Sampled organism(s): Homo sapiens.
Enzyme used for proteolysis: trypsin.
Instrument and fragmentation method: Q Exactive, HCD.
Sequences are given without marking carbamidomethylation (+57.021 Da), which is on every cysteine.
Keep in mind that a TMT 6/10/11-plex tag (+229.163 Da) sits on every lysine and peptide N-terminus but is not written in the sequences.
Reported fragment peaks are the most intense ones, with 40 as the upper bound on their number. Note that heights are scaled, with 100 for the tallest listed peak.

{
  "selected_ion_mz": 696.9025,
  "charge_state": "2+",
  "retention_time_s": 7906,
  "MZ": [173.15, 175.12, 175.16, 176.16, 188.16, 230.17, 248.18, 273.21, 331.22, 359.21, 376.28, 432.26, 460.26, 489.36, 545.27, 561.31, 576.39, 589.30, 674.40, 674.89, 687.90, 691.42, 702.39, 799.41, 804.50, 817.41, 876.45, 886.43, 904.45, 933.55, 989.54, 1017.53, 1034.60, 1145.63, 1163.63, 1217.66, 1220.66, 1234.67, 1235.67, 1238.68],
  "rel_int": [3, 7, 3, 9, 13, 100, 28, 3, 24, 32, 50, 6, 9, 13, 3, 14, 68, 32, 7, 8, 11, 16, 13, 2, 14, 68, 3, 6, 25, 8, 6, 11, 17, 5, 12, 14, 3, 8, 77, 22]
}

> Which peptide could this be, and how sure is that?
ETELDSLK (confidence 0.99)

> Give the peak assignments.
230.17 -> intact tag, 331.22 -> a1, 359.21 -> b1, 376.28 -> y1, 432.26 -> a2, 460.26 -> b2, 489.36 -> y2, 561.31 -> a3, 576.39 -> y3, 589.30 -> b3, 674.40 -> y4-17, 687.90 -> precursor-18(2+), 691.42 -> y4, 702.39 -> b4, 799.41 -> b5-18, 804.50 -> y5, 817.41 -> b5, 876.45 -> a6, 886.43 -> b6-18, 904.45 -> b6, 933.55 -> y6, 989.54 -> a7, 1017.53 -> b7, 1034.60 -> y7

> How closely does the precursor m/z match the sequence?
We calculate m/z 696.9030, so the error is -0.7 ppm.

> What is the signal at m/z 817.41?
That's b5 at m/z 817.41, in other words the first 5 residues (ETELD), charge 1+.

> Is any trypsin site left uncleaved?
None were missed.